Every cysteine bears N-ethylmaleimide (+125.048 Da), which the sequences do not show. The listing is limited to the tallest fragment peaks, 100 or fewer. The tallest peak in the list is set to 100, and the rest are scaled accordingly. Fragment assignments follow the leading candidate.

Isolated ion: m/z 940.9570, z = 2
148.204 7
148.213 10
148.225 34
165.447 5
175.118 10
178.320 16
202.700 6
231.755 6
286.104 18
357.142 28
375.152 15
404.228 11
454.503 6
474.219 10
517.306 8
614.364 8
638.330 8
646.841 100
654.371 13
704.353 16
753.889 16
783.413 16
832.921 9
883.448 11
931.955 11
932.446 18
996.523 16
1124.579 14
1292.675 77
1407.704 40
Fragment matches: {"y1+": 175.118, "y3+": 404.228, "y4+": 517.306, "y5+": 654.371, "y6+": 783.413, "y8+": 996.523, "y9+": 1124.579, "y11+": 1292.675, "y11++": 646.841, "y12+": 1407.704, "y12++": 704.353, "y13++": 753.889, "y15++": 832.921, "y16++": 883.448, "b4+": 375.152, "b5+": 474.219, "y11-NH3++": 638.330, "b3-H2O+": 286.104, "b4-H2O+": 357.142, "parent-H2O++": 931.955, "parent-NH3++": 932.446}
Putative peptide: DTSAVDPAQNVEHLTQR
Match probability: 99%
Modifications: none
Formula: C77H125N25O30
Mass error: -1.6 ppm
Bond coverage: 12 of 16
Neutral mass: 1879.899 Da
Residues whose order the peaks leave open: S3-A4, P7-A8, N10-V11, T15-Q16

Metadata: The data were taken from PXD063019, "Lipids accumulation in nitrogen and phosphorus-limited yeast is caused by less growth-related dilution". Organisms in this study: Yarrowia lipolytica and Rhodotorula toruloides. Sample conditions: strain: IFO0880; material: cells; method: label-free data-dependent acquisition, Orbitrap Fusion Lumos. For digestion, trypsin was used. MS2 fragmentation method: HCD.